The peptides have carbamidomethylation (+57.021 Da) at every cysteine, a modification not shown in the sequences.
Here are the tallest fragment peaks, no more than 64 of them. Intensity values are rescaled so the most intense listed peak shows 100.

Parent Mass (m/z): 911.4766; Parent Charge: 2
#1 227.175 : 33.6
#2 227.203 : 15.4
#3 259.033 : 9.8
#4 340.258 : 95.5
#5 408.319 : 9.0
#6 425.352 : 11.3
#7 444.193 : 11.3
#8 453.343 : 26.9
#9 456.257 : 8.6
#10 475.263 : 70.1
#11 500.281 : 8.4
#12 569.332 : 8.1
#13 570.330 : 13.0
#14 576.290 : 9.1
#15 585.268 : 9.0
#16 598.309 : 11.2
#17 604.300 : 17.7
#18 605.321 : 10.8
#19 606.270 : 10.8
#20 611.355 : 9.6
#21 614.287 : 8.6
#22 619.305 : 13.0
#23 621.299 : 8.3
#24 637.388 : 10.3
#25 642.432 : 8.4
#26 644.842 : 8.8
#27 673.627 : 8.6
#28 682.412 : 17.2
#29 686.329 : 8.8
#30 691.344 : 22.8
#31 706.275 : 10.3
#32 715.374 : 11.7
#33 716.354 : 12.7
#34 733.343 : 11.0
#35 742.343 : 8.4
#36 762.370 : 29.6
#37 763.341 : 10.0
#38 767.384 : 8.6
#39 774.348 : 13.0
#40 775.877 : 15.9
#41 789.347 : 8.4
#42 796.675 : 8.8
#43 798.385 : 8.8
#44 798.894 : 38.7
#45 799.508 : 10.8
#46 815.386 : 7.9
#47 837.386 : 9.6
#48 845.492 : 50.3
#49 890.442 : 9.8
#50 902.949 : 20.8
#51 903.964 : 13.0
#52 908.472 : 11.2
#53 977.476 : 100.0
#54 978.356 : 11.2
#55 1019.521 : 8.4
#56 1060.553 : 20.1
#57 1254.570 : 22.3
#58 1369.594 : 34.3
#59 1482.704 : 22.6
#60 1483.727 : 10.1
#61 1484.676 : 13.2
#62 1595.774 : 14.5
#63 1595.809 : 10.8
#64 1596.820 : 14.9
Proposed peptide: LIILDNYSQASEWAAK
Confidence: 99%
PTMs: none
Share of listed intensity explained: 56%
Bond coverage: 11 of 15
Precursor neutral mass: 1820.939 Da
Order not fixed by the main ion series: W13-K16
Peak identities:
#1 227.175 : 33.6 (b2)
#2 227.203 : 15.4 (?)
#3 259.033 : 9.8 (?)
#4 340.258 : 95.5 (b3)
#5 408.319 : 9.0 (?)
#6 425.352 : 11.3 (?)
#7 444.193 : 11.3 (?)
#8 453.343 : 26.9 (b4)
#9 456.257 : 8.6 (?)
#10 475.263 : 70.1 (y4)
#11 500.281 : 8.4 (?)
#12 569.332 : 8.1 (?)
#13 570.330 : 13.0 (?)
#14 576.290 : 9.1 (?)
#15 585.268 : 9.0 (?)
#16 598.309 : 11.2 (?)
#17 604.300 : 17.7 (y5)
#18 605.321 : 10.8 (?)
#19 606.270 : 10.8 (?)
#20 611.355 : 9.6 (?)
#21 614.287 : 8.6 (?)
#22 619.305 : 13.0 (?)
#23 621.299 : 8.3 (?)
#24 637.388 : 10.3 (?)
#25 642.432 : 8.4 (?)
#26 644.842 : 8.8 (?)
#27 673.627 : 8.6 (?)
#28 682.412 : 17.2 (b6)
#29 686.329 : 8.8 (?)
#30 691.344 : 22.8 (y6)
#31 706.275 : 10.3 (?)
#32 715.374 : 11.7 (?)
#33 716.354 : 12.7 (?)
#34 733.343 : 11.0 (y13-NH3++)
#35 742.343 : 8.4 (?)
#36 762.370 : 29.6 (y7)
#37 763.341 : 10.0 (?)
#38 767.384 : 8.6 (?)
#39 774.348 : 13.0 (?)
#40 775.877 : 15.9 (?)
#41 789.347 : 8.4 (?)
#42 796.675 : 8.8 (?)
#43 798.385 : 8.8 (y14++)
#44 798.894 : 38.7 (?)
#45 799.508 : 10.8 (?)
#46 815.386 : 7.9 (?)
#47 837.386 : 9.6 (?)
#48 845.492 : 50.3 (b7)
#49 890.442 : 9.8 (y8)
#50 902.949 : 20.8 (prec-NH3++)
#51 903.964 : 13.0 (?)
#52 908.472 : 11.2 (?)
#53 977.476 : 100.0 (y9)
#54 978.356 : 11.2 (?)
#55 1019.521 : 8.4 (?)
#56 1060.553 : 20.1 (b9)
#57 1254.570 : 22.3 (y11)
#58 1369.594 : 34.3 (y12)
#59 1482.704 : 22.6 (y13)
#60 1483.727 : 10.1 (?)
#61 1484.676 : 13.2 (?)
#62 1595.774 : 14.5 (y14)
#63 1595.809 : 10.8 (?)
#64 1596.820 : 14.9 (?)

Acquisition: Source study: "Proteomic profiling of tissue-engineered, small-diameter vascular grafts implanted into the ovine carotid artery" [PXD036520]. The sample derives from Ovis aries. Enzyme: trypsin. Instrument: timsTOF Pro.